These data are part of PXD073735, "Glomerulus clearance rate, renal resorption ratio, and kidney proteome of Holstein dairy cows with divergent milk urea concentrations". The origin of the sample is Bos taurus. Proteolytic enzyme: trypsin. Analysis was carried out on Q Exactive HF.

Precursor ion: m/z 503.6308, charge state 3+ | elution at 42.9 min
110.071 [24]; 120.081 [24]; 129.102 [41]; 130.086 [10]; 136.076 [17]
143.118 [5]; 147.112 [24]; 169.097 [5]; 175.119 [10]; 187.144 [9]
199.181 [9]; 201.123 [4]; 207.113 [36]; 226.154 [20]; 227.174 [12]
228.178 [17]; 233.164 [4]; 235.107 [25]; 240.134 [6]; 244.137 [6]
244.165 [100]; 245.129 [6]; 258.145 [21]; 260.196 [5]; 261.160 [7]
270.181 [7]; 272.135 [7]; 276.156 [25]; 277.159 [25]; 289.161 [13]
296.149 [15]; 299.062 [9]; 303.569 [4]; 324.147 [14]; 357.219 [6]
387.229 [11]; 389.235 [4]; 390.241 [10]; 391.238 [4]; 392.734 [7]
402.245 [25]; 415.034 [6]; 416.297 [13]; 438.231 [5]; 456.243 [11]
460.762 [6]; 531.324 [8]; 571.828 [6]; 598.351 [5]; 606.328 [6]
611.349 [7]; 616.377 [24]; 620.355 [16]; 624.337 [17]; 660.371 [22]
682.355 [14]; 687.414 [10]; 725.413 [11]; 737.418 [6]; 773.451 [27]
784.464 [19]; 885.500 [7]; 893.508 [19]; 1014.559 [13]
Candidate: VGIPKETPAITINR
Confidence: firm
Modifications: none
Precursor error: -1.1 ppm
Matched intensity: 29%
Backbone bonds with an ion: 9 of 13
Source protein: 3-ketoacyl-CoA thiolase, mitochondrial (ACAA2, Q3T0R7)
Position in protein: 77-90
Species: Bos taurus
Measured neutral mass: 1507.871 Da
Residues whose order the peaks leave open: V1-I3, E6-T7, I10-T11
Fragment annotation:
110.071 [24] <unassigned>; 120.081 [24] <unassigned>; 129.102 [41] <a2>; 130.086 [10] <unassigned>; 136.076 [17] <unassigned>
143.118 [5] <unassigned>; 147.112 [24] <unassigned>; 169.097 [5] <unassigned>; 175.119 [10] <y1>; 187.144 [9] <unassigned>
199.181 [9] <unassigned>; 201.123 [4] <unassigned>; 207.113 [36] <unassigned>; 226.154 [20] <unassigned>; 227.174 [12] <unassigned>
228.178 [17] <unassigned>; 233.164 [4] <unassigned>; 235.107 [25] <unassigned>; 240.134 [6] <unassigned>; 244.137 [6] <unassigned>
244.165 [100] <unassigned>; 245.129 [6] <unassigned>; 258.145 [21] <unassigned>; 260.196 [5] <unassigned>; 261.160 [7] <unassigned>
270.181 [7] <b3>; 272.135 [7] <y2-17>; 276.156 [25] <unassigned>; 277.159 [25] <unassigned>; 289.161 [13] <y2>
296.149 [15] <unassigned>; 299.062 [9] <unassigned>; 303.569 [4] <unassigned>; 324.147 [14] <unassigned>; 357.219 [6] <unassigned>
387.229 [11] <unassigned>; 389.235 [4] <unassigned>; 390.241 [10] <unassigned>; 391.238 [4] <unassigned>; 392.734 [7] <y7^2>
402.245 [25] <y3>; 415.034 [6] <unassigned>; 416.297 [13] <unassigned>; 438.231 [5] <unassigned>; 456.243 [11] <int(PKET)>
460.762 [6] <unassigned>; 531.324 [8] <unassigned>; 571.828 [6] <y10^2>; 598.351 [5] <unassigned>; 606.328 [6] <unassigned>
611.349 [7] <y11-18^2>; 616.377 [24] <y5>; 620.355 [16] <y11^2>; 624.337 [17] <int(PKETPA)>; 660.371 [22] <unassigned>
682.355 [14] <unassigned>; 687.414 [10] <y6>; 725.413 [11] <b7>; 737.418 [6] <unassigned>; 773.451 [27] <unassigned>
784.464 [19] <y7>; 885.500 [7] <unassigned>; 893.508 [19] <b9>; 1014.559 [13] <y9>
Probable second peptide in the scan: SFLEDIRK [z=2] - y1 147.112, b2 235.107, y3 416.297, y4 531.324, y5 660.371, y6 773.451